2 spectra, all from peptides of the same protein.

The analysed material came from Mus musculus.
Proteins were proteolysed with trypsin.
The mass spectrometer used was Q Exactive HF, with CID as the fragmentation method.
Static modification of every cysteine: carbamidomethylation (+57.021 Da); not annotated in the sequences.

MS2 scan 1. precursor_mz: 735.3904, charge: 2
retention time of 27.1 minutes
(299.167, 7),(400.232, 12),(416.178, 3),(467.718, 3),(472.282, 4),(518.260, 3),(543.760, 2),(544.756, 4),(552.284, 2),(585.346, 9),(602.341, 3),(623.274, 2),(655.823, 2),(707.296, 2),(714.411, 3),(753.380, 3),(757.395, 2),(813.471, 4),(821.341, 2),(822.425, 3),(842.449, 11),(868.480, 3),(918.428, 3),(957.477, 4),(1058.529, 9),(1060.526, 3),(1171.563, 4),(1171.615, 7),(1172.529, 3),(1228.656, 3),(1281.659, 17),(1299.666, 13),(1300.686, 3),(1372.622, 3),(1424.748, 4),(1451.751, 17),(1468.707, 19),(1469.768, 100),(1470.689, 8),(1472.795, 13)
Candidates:
1. AVQITDQEGKPQR, probability 99%
Interpreted peaks:
  400.232 y(3)
  585.346 y(5)
  842.449 y(7)
  957.477 y(8)
  1058.529 y(9)
  1171.615 y(10)
  1299.666 y(11)
  299.167 b(3)
  1281.659 y(11)-H2O
  1469.768 prec

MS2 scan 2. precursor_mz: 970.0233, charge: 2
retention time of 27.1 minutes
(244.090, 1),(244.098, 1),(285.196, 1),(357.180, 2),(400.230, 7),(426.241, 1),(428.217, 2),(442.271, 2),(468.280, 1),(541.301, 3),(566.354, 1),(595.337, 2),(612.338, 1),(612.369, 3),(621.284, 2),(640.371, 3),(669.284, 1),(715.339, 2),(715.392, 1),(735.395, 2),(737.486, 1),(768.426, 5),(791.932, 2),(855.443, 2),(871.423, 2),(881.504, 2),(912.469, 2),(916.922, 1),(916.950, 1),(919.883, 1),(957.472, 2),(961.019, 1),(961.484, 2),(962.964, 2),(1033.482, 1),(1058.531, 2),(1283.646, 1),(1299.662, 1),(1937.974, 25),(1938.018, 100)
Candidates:
1. GEGLLAVQITDQEGKPQR, probability 99%
Interpreted peaks:
  400.230 y(3)
  957.472 y(8)
  1058.531 y(9)
  1299.662 y(11)
  735.395 y(13)++
  791.932 y(14)++
  244.090 b(3)
  357.180 b(4)
  541.301 b(6)
  640.371 b(7)
  768.426 b(8)
  881.504 b(9)
  612.369 a(7)
  961.019 prec-H2O++
  961.484 prec-NH3++

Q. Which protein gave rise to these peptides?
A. Filamin-B (Flnb, Q80X90).